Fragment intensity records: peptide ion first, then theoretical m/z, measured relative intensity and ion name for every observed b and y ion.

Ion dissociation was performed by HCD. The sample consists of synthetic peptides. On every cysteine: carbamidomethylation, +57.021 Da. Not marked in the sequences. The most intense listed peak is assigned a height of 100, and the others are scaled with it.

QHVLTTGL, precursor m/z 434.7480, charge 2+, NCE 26
{132.102, 73} y1; {189.123, 100} y2; {266.125, 17} b2; {290.166, 23} b5++;
{290.171, 23} y3; {365.193, 28} b3; {369.201, 2} b7++; {391.219, 5} y4;
{478.277, 18} b4; {579.325, 17} b5; {680.373, 16} b6; {737.394, 39} b7

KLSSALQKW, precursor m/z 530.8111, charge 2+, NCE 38
{205.097, 31} y1; {242.186, 25} b2; {329.218, 11} b3; {333.192, 100} y2;
{416.250, 4} b4; {461.251, 17} y3; {487.287, 30} b5; {574.335, 10} y4;
{600.372, 55} b6; {645.372, 7} y5; {728.430, 40} b7; {732.404, 9} y6;
{819.436, 49} y7; {856.525, 15} b8; {932.520, 19} y8

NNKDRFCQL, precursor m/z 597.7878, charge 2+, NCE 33
{132.102, 10} y1; {229.093, 18} b2; {260.160, 12} y2; {388.196, 3} b6++;
{419.697, 6} y6++; {420.191, 9} y3; {468.211, 26} b7++; {472.215, 6} b4;
{483.745, 23} y7++; {532.241, 30} b8++; {540.766, 18} y8++; {628.316, 11} b5;
{723.361, 31} y5; {775.385, 12} b6; {838.388, 100} y6; {935.415, 17} b7;
{966.483, 68} y7; {1063.474, 10} b8; {1080.526, 7} y8

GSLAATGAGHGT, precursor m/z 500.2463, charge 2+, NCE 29
{120.066, 1} y1; {145.061, 7} b2; {177.087, 2} y2; {250.117, 1} y6++;
{258.145, 60} b3; {300.640, 3} y7++; {314.146, 24} y3; {329.182, 45} b4;
{371.167, 22} y4; {371.678, 1} y9++; {400.219, 13} b5; {428.220, 7} y10++;
{440.717, 1} b11++; {442.204, 13} y5; {471.736, 1} y11++; {499.226, 68} y6;
{501.267, 4} b6; {558.288, 1} b7; {600.274, 89} y7; {629.325, 1} b8;
{671.311, 100} y8; {742.348, 70} y9; {823.406, 1} b10; {855.432, 5} y10

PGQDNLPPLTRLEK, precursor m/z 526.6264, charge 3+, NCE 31
{147.113, 11} y1; {155.081, 6} b2; {283.140, 10} b3; {398.167, 13} b4;
{428.766, 15} y7++; {477.293, 100} y8++; {512.210, 36} b5; {533.835, 2} y9++;
{590.856, 3} y10++; {625.294, 42} b6; {646.388, 10} y5; {648.370, 5} y11++;
{712.399, 6} y12++; {716.383, 5} b13++; {740.910, 17} y13++; {759.472, 8} y6;
{856.525, 59} y7; {953.578, 29} y8

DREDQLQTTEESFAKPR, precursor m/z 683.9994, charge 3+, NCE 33
{175.119, 12} y1; {236.156, 2} y4++; {272.135, 4} b2; {272.172, 38} y2;
{309.690, 6} y5++; {322.635, 10} b5++; {353.206, 11} y6++; {379.177, 11} b6++;
{400.267, 20} y3; {401.178, 5} b3; {417.727, 6} y7++; {443.207, 6} b7++;
{471.304, 43} y4; {482.248, 3} y8++; {493.731, 10} b8++; {516.205, 34} b4;
{532.772, 5} y9++; {583.296, 4} y10++; {618.372, 35} y5; {644.263, 100} b5;
{705.404, 69} y6; {757.348, 72} b6; {834.447, 56} y7; {885.406, 53} b7;
{963.489, 47} y8; {986.454, 14} b8; {1064.537, 38} y9; {1087.501, 7} b9;
{1165.585, 37} y10; {1216.544, 7} b10; {1293.643, 5} y11; {1345.587, 3} b11;
{1432.619, 2} b12

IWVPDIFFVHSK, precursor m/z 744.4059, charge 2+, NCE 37
{147.113, 2} y1; {234.145, 8} y2; {300.171, 100} b2; {371.204, 41} y3;
{399.239, 1} b3; {470.272, 18} y4; {545.290, 7} y9++; {617.341, 11} y5;
{764.409, 11} y6; {877.493, 12} y7; {992.520, 9} y8; {1089.573, 34} y9;
{1188.641, 8} y10